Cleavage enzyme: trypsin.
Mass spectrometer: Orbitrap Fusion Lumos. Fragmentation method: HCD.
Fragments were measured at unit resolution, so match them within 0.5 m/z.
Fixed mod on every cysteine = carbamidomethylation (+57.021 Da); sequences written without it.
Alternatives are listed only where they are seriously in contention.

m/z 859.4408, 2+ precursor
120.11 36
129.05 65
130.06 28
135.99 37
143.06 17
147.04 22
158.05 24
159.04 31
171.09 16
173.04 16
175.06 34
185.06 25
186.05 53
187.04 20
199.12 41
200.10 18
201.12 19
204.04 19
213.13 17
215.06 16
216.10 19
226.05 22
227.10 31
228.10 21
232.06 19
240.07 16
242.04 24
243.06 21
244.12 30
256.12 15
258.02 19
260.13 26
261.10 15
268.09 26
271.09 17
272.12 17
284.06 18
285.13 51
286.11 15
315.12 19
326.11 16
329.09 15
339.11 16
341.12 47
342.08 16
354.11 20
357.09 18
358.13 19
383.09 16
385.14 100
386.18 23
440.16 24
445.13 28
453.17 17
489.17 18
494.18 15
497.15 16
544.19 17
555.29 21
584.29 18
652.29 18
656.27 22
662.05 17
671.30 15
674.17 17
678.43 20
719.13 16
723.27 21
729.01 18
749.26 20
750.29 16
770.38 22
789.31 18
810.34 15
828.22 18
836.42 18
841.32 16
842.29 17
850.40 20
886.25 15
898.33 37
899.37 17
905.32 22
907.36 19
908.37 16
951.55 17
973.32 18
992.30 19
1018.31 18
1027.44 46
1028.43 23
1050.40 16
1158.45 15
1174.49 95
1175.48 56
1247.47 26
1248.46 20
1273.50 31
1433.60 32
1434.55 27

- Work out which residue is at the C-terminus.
  Arginine, written R.

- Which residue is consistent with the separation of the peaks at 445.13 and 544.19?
  That is a gap of 99.06, so it matches valine (V) (residue mass 99.07).

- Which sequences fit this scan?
  1. NAVCVFEQNTGIPLR (99%)

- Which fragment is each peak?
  [(120.11, "Imm-F"), (158.05, "a2 or y1-NH3"), (175.06, "y1"), (186.05, "b2"), (268.09, "b3-NH3"), (271.09, "y2-NH3"), (285.13, "b3"), (385.14, "y3"), (386.18, "y3 M+1"), (445.13, "b4"), (544.19, "b5"), (555.29, "y5"), (656.27, "y6"), (674.17, "b6-NH3"), (770.38, "y7"), (850.40, "prec-H2O²⁺"), (898.33, "y8"), (899.37, "y8 M+1"), (1027.44, "y9"), (1028.43, "y9 M+1"), (1174.49, "y10"), (1175.48, "y10 M+1"), (1273.50, "y11"), (1433.60, "y12"), (1434.55, "y12 M+1")]

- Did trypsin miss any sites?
  None were missed.

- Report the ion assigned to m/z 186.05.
  At m/z 186.05 the ion is b2, which denotes the first 2 residues (NA), charge 1+.

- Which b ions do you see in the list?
  b2, b3, b4 and b5.

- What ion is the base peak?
  The m/z 385.14 peak is y3, meaning the last 3 residues (PLR), charge 1+.